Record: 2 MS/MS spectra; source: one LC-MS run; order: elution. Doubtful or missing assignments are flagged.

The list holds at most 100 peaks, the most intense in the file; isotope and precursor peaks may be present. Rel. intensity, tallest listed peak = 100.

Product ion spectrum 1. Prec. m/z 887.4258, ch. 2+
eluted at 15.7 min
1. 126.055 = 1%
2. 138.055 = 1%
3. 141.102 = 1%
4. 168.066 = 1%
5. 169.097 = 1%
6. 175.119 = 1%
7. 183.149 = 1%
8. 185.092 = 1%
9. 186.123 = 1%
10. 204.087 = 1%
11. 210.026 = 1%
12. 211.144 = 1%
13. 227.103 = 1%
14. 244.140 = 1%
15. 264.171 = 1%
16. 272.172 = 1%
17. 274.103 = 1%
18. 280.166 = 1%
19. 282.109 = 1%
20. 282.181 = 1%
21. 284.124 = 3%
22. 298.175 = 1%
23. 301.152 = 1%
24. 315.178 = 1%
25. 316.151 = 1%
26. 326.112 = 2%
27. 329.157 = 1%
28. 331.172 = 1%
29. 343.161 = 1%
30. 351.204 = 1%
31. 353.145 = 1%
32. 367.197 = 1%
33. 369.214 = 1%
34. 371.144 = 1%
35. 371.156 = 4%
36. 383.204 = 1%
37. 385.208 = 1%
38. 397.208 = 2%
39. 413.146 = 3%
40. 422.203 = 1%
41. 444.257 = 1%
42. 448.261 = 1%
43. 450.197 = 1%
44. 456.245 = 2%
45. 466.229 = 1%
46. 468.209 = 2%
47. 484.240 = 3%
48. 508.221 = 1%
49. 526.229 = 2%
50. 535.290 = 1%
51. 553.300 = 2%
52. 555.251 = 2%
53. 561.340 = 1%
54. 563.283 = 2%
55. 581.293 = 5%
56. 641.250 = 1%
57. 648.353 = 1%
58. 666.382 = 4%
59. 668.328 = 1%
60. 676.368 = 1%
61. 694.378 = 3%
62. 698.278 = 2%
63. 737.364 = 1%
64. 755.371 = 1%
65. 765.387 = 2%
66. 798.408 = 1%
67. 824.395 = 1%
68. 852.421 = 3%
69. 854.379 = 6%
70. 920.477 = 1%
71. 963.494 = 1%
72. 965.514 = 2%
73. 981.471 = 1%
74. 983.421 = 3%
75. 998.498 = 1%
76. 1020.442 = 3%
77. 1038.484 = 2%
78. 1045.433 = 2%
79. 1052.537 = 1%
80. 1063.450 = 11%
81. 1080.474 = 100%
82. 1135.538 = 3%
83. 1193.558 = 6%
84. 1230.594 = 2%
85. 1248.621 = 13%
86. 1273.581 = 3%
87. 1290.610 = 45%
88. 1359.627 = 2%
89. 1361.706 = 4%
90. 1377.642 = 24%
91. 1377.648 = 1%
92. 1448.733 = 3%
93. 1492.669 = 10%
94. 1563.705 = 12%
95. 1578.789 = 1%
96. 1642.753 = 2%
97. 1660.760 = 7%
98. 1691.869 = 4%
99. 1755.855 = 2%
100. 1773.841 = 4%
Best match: LPADSPIPERGDLSC[Trioxidation]R 90%
Bond coverage: 15 of 15; Protein's organism: Homo sapiens
Fragment matches: {"175.119": "y1", "326.112": "y2", "413.146": "y3", "526.229": "y4", "641.250": "y5", "698.278": "y6", "854.379": "y7", "983.421": "y8", "1080.474": "y9", "1193.558": "y10", "1290.610": "y11", "1377.642": "y12", "1492.669": "y13", "1563.705": "y14", "1660.760": "y15", "211.144": "b2", "282.181": "b3", "397.208": "b4", "484.240": "b5", "581.293": "b6", "694.378": "b7", "920.477": "b9", "1248.621": "b12", "1361.706": "b13", "1448.733": "b14", "508.221": "y4-H2O", "1063.450": "y9-NH3", "1273.581": "y11-NH3", "1359.627": "y12-H2O", "1642.753": "y15-H2O", "264.171": "b3-H2O", "466.229": "b5-H2O", "563.283": "b6-H2O", "676.368": "b7-H2O", "183.149": "a2", "369.214": "a4", "456.245": "a5", "553.300": "a6", "666.382": "a7", "1773.841": "parent", "141.102": "internal-PA-CO", "169.097": "internal-PA", "185.092": "internal-SP", "227.103": "internal-PE", "274.103": "internal-ADS", "280.166": "internal-SPI-H2O", "284.124": "internal-PAD", "298.175": "internal-SPI", "316.151": "internal-DLS", "329.157": "internal-RGD", "371.156": "internal-PADS", "383.204": "internal-PER", "468.209": "internal-PADSP", "555.251": "internal-PERGD"}

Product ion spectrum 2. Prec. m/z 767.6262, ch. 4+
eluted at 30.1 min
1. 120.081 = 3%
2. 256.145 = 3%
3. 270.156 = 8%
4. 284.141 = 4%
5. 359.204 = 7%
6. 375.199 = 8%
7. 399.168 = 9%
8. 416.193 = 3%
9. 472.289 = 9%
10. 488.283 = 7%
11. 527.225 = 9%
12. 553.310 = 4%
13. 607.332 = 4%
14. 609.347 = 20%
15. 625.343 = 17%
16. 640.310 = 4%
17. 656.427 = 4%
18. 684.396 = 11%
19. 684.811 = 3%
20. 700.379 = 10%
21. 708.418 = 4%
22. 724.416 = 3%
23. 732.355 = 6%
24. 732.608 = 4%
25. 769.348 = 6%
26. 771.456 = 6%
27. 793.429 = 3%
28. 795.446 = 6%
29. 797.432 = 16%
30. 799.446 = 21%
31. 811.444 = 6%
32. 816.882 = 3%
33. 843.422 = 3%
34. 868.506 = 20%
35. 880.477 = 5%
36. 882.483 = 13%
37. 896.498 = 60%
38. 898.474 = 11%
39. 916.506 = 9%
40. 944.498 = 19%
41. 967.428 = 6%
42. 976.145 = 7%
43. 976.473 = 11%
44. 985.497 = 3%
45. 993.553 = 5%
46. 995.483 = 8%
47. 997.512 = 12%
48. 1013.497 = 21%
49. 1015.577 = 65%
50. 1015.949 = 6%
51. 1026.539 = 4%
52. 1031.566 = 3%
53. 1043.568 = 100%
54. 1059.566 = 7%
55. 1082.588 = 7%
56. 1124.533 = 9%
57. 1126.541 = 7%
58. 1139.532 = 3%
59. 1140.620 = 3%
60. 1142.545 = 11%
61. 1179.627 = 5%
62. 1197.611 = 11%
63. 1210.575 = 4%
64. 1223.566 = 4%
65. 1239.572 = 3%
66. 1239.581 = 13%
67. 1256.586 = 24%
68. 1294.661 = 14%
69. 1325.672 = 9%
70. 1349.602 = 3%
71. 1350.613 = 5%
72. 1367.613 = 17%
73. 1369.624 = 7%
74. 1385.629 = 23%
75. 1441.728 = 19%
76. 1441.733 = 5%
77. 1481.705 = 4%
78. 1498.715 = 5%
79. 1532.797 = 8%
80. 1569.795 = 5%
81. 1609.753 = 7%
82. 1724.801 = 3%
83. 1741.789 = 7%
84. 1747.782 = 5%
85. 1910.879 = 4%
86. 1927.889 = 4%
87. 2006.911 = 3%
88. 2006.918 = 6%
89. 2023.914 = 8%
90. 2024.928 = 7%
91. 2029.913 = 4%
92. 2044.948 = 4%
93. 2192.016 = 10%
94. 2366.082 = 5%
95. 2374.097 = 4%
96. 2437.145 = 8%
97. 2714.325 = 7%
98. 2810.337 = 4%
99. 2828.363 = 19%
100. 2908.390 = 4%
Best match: FPDALRPFVPWDQLENEDSSVHISP[Oxidation]R 45% or FPDALRPFVPWDQLENEDSSVH[Oxidation]ISPR 25%
Too few site-determining ions to place the modification firmly.
Fragment matches for the leading candidate: {"375.199": "y3", "488.283": "y4", "625.343": "y5", "724.416": "y6", "811.444": "y7", "898.474": "y8", "1013.497": "y9", "1142.545": "y10", "1256.586": "y11", "1385.629": "y12", "1498.715": "y13", "1741.789": "y15", "1927.889": "y16", "700.379": "b6", "797.432": "b7", "944.498": "b8", "1043.568": "b9", "1140.620": "b10", "1441.728": "b12", "1569.795": "b13", "270.156": "y2-H2O", "607.332": "y5-H2O", "793.429": "y7-H2O", "995.483": "y9-H2O", "1124.533": "y10-H2O", "1239.572": "y11-NH3", "1367.613": "y12-H2O", "684.811": "y12-NH3²⁺", "1609.753": "y14-NH3", "2006.918": "y17-H2O", "1026.539": "b9-NH3", "916.506": "a8", "1015.577": "a9", "256.145": "internal-PW-CO", "284.141": "internal-PW", "399.168": "internal-PWD", "527.225": "internal-PWDQ", "553.310": "internal-PDALR", "640.310": "internal-PWDQL", "769.348": "internal-PWDQLE", "120.081": "imm F"}

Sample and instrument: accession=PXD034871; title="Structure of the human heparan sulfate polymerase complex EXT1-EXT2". In terms of species, the sample is from Homo sapiens. Quality control of a purified recombinant human EXT1-EXT2 heparan sulfate polymerase complex, secreted from FreeStyle 293-F cells, before cryo-EM structure determination. A single proteomic run of the purified protein was made to confirm its composition. The sample: strain: FreeStyle 293-F; material: purified recombinant protein complex (EXT1-EXT2); genotype: co-expression of N-terminally truncated EXT1 and EXT2 (His-tagged, secreted); extract: in-gel trypsin digest. Cleaved with trypsin. Acquisition was done on Q Exactive.